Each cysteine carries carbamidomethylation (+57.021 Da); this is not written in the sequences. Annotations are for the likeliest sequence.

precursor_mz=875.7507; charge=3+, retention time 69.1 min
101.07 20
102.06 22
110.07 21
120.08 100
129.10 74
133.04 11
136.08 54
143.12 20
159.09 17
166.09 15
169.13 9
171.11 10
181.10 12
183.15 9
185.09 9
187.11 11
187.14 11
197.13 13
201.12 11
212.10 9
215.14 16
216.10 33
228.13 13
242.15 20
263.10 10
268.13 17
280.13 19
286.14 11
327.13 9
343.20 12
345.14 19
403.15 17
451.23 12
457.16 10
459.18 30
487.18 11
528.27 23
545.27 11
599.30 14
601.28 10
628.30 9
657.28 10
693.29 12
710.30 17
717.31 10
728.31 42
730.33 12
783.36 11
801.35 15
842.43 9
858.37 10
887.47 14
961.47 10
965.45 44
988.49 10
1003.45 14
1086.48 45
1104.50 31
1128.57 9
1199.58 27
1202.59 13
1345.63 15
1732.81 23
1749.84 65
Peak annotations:
- F immonium, 120.08
- b10-H2O, 1086.48
- y9, 965.45
- b7, 728.31
- b2, 216.10
- b10, 1104.50
- b4, 459.18
- b11-H2O, 1199.58
- int PSTIE, 528.27
- E immonium, 102.06
- Q immonium, 101.07
- int LQ, 242.15
- y2, 280.13
- b3, 345.14
- int PST-H2O, 268.13
- int TL, 215.14
- y1, 166.09
- b12, 1345.63
- b9, 1003.45
- int PSTIEA, 599.30
- int TL-H2O, 197.13
- int QTL, 343.20
- int TL-CO, 187.14
- int PST, 286.14
- int PTAFQ, 545.27
- int LS, 201.12
- y2-NH3, 263.10
- b8-NH3, 858.37
- b6, 657.28
- b3-H2O, 327.13
- int PS, 185.09
- int NP, 212.10
Peptide call: TNENPTAFQTLQLSDPSTIEASNF - 90%
Modified residues: none
Formula: C113H173N29O43
Theoretical neutral mass: 2624.2242 Da
Intensity explained: 55%
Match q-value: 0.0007
Protein: Inactive pancreatic lipase-related protein 1 (Pnliprp1, Q5BKQ4)
Residues: 60-83
Organism: Mus musculus
Neutral mass: 2624.230 Da
Order not shown by the fragments: T1-N2, P5-T6, F8-Q9, L11-Q12, L13-D15, P16-S22

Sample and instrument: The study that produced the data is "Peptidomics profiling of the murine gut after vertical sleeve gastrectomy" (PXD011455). The origin of the sample is Mus musculus. The sample: extract: 80% acetonitrile supernatant, HLB solid phase extraction, reduced and alkylated peptides. No enzymatic digestion preceded the measurement of these peptides. Source instrument: Q Exactive.